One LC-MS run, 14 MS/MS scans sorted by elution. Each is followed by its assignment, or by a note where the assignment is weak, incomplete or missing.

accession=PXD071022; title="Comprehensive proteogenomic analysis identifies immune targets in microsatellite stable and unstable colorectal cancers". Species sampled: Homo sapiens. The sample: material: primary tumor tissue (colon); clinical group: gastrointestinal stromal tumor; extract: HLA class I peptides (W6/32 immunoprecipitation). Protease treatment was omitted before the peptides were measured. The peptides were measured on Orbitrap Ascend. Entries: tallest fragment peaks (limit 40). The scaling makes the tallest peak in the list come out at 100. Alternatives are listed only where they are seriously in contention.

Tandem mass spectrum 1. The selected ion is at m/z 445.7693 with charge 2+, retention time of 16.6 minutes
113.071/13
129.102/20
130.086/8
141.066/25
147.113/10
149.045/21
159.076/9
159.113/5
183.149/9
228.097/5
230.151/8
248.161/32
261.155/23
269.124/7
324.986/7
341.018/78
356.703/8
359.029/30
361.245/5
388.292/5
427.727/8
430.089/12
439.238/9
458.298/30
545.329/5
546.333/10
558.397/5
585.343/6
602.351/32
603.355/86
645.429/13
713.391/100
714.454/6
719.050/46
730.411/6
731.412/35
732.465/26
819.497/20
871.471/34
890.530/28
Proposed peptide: ASSSAVKKL
Conf.: very likely
Not ruled out: none found
Marked peaks:
parent 890.530
y7 732.465
b2-H2O 141.066
y8 819.497
y6 645.429
b2 159.076
y7-H2O 714.454
y3 388.292
y5 558.397
b3-H2O 228.097
Another precursor seems to contribute: GTQGSPITK, 2+, precursor 444.74. Ions: y1 147.113, y2 248.161, y3 361.245, y4 458.298, y5 545.329, y6 602.351, y7 730.411

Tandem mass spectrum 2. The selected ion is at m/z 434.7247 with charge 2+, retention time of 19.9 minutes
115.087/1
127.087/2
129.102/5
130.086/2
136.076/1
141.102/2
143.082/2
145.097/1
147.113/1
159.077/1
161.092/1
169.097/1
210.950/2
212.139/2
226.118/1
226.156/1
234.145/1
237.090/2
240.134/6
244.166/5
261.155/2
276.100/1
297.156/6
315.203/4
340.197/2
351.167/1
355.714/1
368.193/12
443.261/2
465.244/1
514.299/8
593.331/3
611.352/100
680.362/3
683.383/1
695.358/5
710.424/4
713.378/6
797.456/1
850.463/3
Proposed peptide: TSSPYVSK
Conf.: very likely
Not ruled out: none found
Marked peaks:
y1-H2O 129.102
y3-H2O 315.203
y6 680.362
y5 593.331
y1-NH3 130.086
a2 161.092
y2 234.145
Y immonium 136.076
y1 147.113
Another precursor seems to contribute: ASVPAQAPK, 2+, precursor 434.75. Ions: b2 159.077, y2 244.166, y4 443.261, y5 514.299, y6 611.352, y7 710.424, y8 797.456

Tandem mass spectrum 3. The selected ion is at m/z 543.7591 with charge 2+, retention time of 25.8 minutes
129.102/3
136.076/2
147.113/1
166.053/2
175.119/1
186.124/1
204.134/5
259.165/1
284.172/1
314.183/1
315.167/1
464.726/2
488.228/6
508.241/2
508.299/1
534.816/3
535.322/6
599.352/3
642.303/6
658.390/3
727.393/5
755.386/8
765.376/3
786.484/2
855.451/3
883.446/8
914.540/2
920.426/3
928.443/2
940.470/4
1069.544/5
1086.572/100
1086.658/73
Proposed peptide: ASYDDPYKK
Conf.: very likely
Not ruled out: none found
Marked peaks:
y4 535.322
y1-H2O 129.102
y6 765.376
Y immonium 136.076
y8++ 508.241
y7++ 464.726
y7 928.443
y1 147.113

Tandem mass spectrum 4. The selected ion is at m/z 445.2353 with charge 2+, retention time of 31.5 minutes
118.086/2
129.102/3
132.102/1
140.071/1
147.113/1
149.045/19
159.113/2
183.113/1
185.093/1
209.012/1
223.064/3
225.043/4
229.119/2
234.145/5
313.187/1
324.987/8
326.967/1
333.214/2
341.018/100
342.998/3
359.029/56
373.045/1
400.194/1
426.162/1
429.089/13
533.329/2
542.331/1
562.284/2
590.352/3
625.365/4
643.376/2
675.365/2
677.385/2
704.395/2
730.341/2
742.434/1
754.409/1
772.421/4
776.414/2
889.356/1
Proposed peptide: [Gln->pyro-Glu]-QTSGSLVSK
Conf.: very likely
Not ruled out: none found
Marked peaks:
y2 234.145
y1-H2O 129.102
y6 590.352
y7 677.385
y3 333.214
y5 533.329
b5-H2O 426.162
a2 185.093
y1 147.113

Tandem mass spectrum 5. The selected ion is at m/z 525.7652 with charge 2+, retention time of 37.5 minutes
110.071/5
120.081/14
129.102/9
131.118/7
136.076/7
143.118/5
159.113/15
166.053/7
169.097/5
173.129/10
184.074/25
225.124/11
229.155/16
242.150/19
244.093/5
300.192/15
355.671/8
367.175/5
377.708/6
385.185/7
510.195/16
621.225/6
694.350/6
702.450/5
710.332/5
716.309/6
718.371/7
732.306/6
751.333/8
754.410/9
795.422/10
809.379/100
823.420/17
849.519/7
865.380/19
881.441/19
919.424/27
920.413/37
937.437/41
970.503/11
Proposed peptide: IQDQEHPAI
Conf.: near certain
Not ruled out: none found
Marked peaks:
y7 809.379
y8 937.437
y8-NH3 920.413
b8 919.424
b2 242.150
int. DQEH 510.195
y3 300.192
b2-NH3 225.124
b6 751.333
y6 694.350
int. PA 169.097
H immonium 110.071
int. QD 244.093

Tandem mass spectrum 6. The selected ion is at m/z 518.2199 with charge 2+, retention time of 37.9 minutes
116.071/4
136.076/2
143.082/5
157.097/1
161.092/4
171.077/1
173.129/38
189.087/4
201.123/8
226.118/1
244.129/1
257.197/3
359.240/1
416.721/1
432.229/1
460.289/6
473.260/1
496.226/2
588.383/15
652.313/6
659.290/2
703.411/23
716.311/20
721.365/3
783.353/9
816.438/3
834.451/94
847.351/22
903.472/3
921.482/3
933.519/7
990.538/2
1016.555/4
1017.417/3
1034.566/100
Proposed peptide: STMGYMM[Oxidation]AK
Conf.: toss-up
Not ruled out: STMGYM[Oxidation]MAK (toss-up)
Marked peaks (best match):
y7 847.351
y6 716.311
y7-CH4SO 783.353
y2-NH3 201.123
y6-CH4SO 652.313
b2 189.087
a2 161.092
y5 659.290
Y immonium 136.076
y4 496.226
b2-H2O 171.077
y4-CH4SO 432.229
Another precursor seems to contribute: TVMDKTRAL, 2+, precursor 517.79. Ions: y3 359.240, y4 460.289, y5 588.383, y6 703.411, y7 834.451, b8 903.472, y8 933.519

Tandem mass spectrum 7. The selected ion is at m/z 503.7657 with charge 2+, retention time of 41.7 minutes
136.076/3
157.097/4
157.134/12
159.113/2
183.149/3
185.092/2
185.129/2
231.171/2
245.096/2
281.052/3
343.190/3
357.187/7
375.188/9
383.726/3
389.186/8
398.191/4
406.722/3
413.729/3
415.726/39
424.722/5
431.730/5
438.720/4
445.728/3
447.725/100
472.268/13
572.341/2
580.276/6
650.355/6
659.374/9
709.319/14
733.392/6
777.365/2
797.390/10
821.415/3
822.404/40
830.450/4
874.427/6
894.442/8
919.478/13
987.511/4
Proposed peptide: AIIENMSTK
Conf.: very likely
Not ruled out: none found
Marked peaks:
y7 822.404
y6 709.319
a2 157.134
y5 580.276
b2 185.129

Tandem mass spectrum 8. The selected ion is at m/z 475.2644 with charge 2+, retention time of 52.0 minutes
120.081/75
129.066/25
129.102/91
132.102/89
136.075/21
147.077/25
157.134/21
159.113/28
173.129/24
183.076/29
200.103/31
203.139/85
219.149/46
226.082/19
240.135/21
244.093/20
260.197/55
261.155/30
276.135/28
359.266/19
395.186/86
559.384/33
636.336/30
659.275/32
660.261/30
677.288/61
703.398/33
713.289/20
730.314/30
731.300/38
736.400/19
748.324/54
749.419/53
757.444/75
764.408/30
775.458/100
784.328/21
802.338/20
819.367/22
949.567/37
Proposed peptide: SSSETVVKL
Conf.: near certain
Not ruled out: none found
Marked peaks:
y7 775.458
y1 132.102
y7-H2O 757.444
y2 260.197
y5 559.384
a2 147.077
b3-H2O 244.093
y3 359.266

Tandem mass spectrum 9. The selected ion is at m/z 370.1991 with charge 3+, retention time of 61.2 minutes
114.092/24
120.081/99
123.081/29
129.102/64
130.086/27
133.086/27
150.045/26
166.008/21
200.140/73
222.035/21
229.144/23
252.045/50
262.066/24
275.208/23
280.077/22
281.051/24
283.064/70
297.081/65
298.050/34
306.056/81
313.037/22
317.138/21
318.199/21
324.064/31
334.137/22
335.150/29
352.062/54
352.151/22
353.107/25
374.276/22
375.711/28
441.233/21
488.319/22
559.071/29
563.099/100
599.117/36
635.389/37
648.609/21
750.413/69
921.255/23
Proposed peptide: NIMDFNVKK
Conf.: near certain
Not ruled out: none found
Marked peaks:
F immonium 120.081
a2 200.140
y6 750.413
y1-H2O 129.102
y5 635.389
y6++ 375.711
y1-NH3 130.086
y2 275.208
y4 488.319
y3 374.276
y7++ 441.233
y5++ 318.199

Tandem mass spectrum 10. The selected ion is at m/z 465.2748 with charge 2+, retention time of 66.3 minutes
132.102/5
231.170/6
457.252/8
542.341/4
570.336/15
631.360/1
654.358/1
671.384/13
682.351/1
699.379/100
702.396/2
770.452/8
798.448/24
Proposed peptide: RVSGGLEVL
Conf.: near certain
Not ruled out: none found
Marked peaks:
b7 699.379
b8 798.448
b6 570.336
a7 671.384
b5 457.252
a8 770.452
y2 231.170
y1 132.102
a6 542.341
b7-NH3 682.351

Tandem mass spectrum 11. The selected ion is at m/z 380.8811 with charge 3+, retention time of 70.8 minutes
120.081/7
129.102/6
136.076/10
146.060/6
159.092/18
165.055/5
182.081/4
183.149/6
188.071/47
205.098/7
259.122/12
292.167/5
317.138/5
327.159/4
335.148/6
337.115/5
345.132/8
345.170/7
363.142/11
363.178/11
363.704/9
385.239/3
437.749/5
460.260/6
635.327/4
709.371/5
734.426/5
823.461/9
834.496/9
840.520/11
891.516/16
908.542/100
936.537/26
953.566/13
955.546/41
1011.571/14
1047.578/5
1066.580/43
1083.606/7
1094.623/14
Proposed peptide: GQDRIRPLW
Conf.: near certain
Not ruled out: none found
Marked peaks:
a8 908.542
y8-NH3 1066.580
y7 955.546
b8 936.537
W immonium 159.092
y6 840.520
b6++ 363.704
b7 823.461
y8 1083.606
y1 205.098
b8-NH3++ 460.260
b6-NH3 709.371

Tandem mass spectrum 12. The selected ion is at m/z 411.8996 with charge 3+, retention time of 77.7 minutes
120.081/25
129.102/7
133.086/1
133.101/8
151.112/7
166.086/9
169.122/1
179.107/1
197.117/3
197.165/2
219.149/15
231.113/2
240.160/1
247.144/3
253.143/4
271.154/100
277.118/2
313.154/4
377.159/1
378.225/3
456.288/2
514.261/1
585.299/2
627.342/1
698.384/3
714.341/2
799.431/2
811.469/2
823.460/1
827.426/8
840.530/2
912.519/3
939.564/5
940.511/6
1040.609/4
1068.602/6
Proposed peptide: KLLEDRIAEF
Conf.: likely
Not ruled out: KLLEDRLAEF (long shot)
Marked peaks (best match):
F immonium 120.081
y1 166.086
b9 1068.602
b8 939.564
a9 1040.609
b6++ 378.225
y2-H2O 277.118

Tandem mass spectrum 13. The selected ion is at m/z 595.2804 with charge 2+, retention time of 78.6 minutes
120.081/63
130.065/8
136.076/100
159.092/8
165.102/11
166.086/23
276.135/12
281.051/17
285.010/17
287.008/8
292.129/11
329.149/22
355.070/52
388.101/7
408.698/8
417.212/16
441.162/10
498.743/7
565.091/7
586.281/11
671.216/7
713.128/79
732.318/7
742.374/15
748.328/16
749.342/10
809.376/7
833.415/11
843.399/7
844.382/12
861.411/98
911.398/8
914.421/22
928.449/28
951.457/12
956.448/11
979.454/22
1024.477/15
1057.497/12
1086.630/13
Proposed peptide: FQDKDNLYF
Conf.: near certain
Not ruled out: none found
Marked peaks:
Y immonium 136.076
b7 861.411
F immonium 120.081
y1 166.086
y7 914.421
y2 329.149
b6 748.328
b8 1024.477
b2 276.135
b7-NH3 844.382
a7 833.415
parent-H2O++ 586.281
b7-H2O 843.399

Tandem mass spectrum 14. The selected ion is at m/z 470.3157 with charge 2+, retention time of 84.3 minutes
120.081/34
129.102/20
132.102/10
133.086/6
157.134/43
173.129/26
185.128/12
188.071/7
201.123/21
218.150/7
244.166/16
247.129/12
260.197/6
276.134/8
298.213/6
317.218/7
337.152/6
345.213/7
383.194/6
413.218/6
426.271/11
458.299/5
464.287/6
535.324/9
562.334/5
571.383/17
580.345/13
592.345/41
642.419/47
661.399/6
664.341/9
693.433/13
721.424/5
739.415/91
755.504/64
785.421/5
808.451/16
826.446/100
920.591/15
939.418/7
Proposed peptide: AIIAILTPK
Conf.: near certain
Not ruled out: none found
Marked peaks:
y7 755.504
y6 642.419
a2 157.134
y1-H2O 129.102
y5 571.383
y2 244.166
b2 185.128
y3 345.213
b3 298.213
y4 458.299
Another precursor seems to contribute: ISFGAFVAK, 2+, precursor 470.27. Ions: b2 201.123, y2 218.150, y3 317.218, y4 464.287, y5 535.324, y6 592.345, y7 739.415, y8 826.446